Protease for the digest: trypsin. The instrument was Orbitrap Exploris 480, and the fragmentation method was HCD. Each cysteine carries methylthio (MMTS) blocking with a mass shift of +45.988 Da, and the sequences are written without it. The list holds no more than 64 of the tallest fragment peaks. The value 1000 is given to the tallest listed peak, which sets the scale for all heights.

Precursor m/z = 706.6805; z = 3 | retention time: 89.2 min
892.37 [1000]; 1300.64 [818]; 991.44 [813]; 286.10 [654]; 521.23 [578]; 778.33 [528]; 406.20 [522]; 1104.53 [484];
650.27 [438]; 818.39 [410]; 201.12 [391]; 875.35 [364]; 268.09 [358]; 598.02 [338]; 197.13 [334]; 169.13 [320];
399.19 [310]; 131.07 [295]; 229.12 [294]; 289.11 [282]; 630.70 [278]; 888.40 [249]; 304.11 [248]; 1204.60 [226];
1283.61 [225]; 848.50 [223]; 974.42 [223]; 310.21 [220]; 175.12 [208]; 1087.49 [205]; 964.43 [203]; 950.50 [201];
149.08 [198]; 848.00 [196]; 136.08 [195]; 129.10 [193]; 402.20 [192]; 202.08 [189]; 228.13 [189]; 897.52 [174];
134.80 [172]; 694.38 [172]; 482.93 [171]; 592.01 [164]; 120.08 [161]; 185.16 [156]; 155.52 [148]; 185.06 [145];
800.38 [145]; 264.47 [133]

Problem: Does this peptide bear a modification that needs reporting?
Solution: Nope.

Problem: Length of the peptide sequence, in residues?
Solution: The peptide has 20 residues.

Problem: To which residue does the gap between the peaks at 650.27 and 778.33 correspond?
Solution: The spacing comes out at 128.06. That corresponds to glutamine (Q), residue mass 128.06.

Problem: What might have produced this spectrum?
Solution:
1) DSTLSSNLPVIVNQEDGSSR (confidence 0.99)

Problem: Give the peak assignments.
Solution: 175.12 (y1), 406.20 (y4), 521.23 (y5), 650.27 (y6), 778.33 (y7), 892.37 (y8), 991.44 (y9), 1104.53 (y10), 1300.64 (y12), 304.11 (b3), 818.39 (b8), 875.35 (y8-NH3), 974.42 (y9-NH3), 1087.49 (y10-NH3), 1283.61 (y12-NH3), 185.06 (b2-H2O), 286.10 (b3-H2O), 399.19 (b4-H2O), 800.38 (b8-H2O), 169.13 (PV-CO internal), 197.13 (PV internal), 201.12 (LS internal), 202.08 (SN internal), 228.13 (NL internal), 289.11 (SSN internal), 310.21 (LPV internal), 402.20 (LSSN internal)

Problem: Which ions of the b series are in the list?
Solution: b3 and b8.

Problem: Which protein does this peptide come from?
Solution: Uncharacterized protein (AXG93_3037s1010, A0A176WL39), residues 597 to 616 (other genes whose proteins hold it: 1).